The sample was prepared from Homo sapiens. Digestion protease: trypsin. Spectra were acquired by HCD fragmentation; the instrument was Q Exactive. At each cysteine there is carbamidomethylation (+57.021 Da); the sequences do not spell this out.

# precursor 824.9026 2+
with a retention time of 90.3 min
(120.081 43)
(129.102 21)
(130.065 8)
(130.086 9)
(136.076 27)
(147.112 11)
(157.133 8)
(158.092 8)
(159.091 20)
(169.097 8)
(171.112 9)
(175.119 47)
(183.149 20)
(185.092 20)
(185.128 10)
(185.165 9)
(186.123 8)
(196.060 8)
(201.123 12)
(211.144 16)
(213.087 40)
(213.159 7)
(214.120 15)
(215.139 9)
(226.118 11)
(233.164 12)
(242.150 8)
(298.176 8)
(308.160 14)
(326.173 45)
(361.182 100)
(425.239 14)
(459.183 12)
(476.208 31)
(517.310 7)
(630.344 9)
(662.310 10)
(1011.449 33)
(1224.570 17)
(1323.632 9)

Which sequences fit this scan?
DPIVNVWYSVN(deam)GER
Confidence: very high, 99%
Could also be: none found

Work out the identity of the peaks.
y1 +R = 175.12, y3 +GE = 361.18, y4 +N(deam) = 476.21, y6 +SV = 662.31, y8 +WY = 1011.45, y10 +NV = 1224.57, y11 +V = 1323.63, b2 +DP = 213.09, b3 +I = 326.17, b4 +V = 425.24, y1-NH3 = 158.09, y4-NH3 = 459.18, b3-H2O = 308.16, a2 = 185.09, a3 = 298.18, int PI-CO = 183.15, int IV-CO = 185.17, int VN-CO = 186.12, int PI = 211.14, int IV = 213.16, int VN = 214.12, immonium Y = 136.08, immonium W = 159.09